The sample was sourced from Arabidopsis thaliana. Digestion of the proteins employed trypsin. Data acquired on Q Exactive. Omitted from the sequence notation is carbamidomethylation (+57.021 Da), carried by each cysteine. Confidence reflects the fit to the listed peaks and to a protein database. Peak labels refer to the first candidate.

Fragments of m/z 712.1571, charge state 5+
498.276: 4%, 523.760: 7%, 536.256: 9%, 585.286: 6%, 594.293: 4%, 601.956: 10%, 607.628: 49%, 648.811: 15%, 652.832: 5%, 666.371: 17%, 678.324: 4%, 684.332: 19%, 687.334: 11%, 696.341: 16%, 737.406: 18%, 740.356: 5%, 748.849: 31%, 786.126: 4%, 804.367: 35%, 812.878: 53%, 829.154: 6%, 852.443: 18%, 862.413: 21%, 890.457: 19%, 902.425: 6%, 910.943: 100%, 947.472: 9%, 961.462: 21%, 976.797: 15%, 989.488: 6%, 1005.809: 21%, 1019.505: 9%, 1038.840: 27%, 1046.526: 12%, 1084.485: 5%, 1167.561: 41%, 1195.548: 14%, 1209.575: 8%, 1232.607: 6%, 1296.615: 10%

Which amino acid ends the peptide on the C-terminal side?
Residue: arginine (R).

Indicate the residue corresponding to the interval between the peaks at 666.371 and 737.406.
It works out to 71.035, which fits alanine (A) (residue mass 71.037).

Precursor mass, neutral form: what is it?
3555.749 Da, from (m/z − 1.00728) × 5.

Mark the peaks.
mz,ion
498.276,y4
666.371,y6
737.406,y7
852.443,y8
989.488,y9
1046.526,y10
523.760,y10^2
1209.575,y11
1296.615,y12
648.811,y12^2
684.332,y13^2
748.849,y14^2
812.878,y15^2
862.413,y16^2
910.943,y17^2
607.628,y17^3
1167.561,y22^2
976.797,y27^3
1005.809,y28^3
1038.840,y29^3
804.367,y15-NH3^2
585.286,int(PVVSSD)

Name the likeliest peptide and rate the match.
VFPVVSSDYTKPTESVPVQEASYGHDAPAHSVR
ID confidence: confident

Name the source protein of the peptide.
Low-temperature-induced 78 kDa protein (RD29A, Q06738), residues 101 to 133 (shared; other genes: 1).

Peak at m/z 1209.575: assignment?
What appears at m/z 1209.575 is y11, namely the last 11 residues (YGHDAPAHSVR), charge 1+.

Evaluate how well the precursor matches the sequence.
Using the theoretical m/z of 712.1527, one obtains an error of +6.2 ppm.

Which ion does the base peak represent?
The ion y17^2 accounts for m/z 910.943: the last 17 residues (PVQEASYGHDAPAHSVR), charge 2+.